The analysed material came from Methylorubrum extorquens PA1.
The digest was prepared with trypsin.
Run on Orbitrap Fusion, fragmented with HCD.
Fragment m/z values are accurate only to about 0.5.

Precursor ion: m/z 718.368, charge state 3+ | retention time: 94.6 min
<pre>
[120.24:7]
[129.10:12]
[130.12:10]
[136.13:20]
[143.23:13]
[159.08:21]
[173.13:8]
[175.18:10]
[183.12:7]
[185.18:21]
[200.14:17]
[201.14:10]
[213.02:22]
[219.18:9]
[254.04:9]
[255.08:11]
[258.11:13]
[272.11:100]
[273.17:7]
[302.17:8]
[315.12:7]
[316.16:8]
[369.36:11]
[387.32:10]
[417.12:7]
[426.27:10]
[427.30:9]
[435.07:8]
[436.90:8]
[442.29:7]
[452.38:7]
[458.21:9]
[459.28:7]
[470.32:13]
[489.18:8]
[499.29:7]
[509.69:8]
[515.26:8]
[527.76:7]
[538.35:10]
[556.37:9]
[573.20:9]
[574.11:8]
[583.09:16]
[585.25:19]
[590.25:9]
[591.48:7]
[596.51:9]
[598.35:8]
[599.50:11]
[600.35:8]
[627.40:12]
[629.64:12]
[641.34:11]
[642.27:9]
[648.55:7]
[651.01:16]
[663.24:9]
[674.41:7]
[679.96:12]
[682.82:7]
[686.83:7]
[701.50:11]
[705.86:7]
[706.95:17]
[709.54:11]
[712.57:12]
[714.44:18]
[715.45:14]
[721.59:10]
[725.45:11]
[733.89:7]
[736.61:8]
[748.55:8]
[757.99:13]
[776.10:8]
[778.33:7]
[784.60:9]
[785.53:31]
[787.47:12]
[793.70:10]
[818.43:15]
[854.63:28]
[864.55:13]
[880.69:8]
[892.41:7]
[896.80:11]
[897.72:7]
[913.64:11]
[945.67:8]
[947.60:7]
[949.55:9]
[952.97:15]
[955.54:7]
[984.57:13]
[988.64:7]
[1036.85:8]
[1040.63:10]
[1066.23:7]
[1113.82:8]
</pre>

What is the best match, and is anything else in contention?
{"VLGEALAAEWEAQADVIDPR": "99%"}

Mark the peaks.
175.18,y1+
272.11,y2+
387.32,y3+
599.50,y5+
714.44,y6+
785.53,y7+
913.64,y8+
984.57,y9+
470.32,b5+
725.45,b8+
854.63,b9+
1040.63,b10+
585.25,b11++
705.86,y12-H2O++
452.38,b5-H2O+
185.18,a2+
442.29,a5+
712.57,precursor-H2O+++
159.08,imm(W)

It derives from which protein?
ATPase (KEC54_01145, A0AAX3WG06), residues 76 to 95; it is shared, with other genes numbering 2.

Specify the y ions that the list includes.
y1, y2, y3, y5, y6, y7, y8 and y9.